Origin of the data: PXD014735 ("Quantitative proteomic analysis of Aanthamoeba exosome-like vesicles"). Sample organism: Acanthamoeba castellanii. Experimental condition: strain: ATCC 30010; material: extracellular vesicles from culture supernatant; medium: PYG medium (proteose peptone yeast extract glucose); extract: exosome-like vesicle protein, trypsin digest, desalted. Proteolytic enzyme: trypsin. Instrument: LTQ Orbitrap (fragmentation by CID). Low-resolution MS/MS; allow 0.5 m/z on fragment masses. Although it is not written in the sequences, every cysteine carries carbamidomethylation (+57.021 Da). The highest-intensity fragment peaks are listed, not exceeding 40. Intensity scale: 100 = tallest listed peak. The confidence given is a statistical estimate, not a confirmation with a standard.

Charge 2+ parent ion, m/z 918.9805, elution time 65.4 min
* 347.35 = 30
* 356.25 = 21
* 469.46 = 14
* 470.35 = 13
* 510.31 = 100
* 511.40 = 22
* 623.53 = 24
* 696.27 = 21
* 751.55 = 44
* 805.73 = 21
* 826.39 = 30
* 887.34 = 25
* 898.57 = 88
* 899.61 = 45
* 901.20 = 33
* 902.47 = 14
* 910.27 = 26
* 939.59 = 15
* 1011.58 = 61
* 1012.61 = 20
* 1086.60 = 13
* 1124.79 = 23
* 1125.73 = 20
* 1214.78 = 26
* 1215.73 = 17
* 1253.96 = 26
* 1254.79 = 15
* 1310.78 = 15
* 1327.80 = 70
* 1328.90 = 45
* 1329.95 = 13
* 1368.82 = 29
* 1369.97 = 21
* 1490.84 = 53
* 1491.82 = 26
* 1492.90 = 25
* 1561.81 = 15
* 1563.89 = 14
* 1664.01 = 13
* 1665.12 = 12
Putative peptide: INQLDELIM(+15.99)QLYATR (prob. 50%) or INQLDELLM(+15.99)QLYATR (prob. 50%)
The sequence fits with Ile and with Leu.
Precursor neutral mass: 1835.946 Da
Peak labels, taking the likeliest candidate:
* 347.35 = y3
* 356.25 = b3
* 469.46 = b4
* 510.31 = y4
* 511.40 = y4 iso1
* 623.53 = y5
* 696.27 = b6-NH3
* 751.55 = y6
* 805.73 = y13^2
* 826.39 = b7
* 898.57 = y7
* 899.61 = y7 iso1
* 910.27 = p-H2O^2
* 939.59 = b8
* 1011.58 = y8
* 1012.61 = y8 iso1
* 1086.60 = b9
* 1124.79 = y9
* 1125.73 = y9 iso1
* 1214.78 = b10
* 1215.73 = b10 iso1
* 1253.96 = y10
* 1254.79 = y10 iso1
* 1310.78 = b11-NH3
* 1327.80 = b11
* 1328.90 = b11 iso1
* 1368.82 = y11
* 1369.97 = y11 iso1
* 1490.84 = b12
* 1491.82 = b12 iso1
* 1561.81 = b13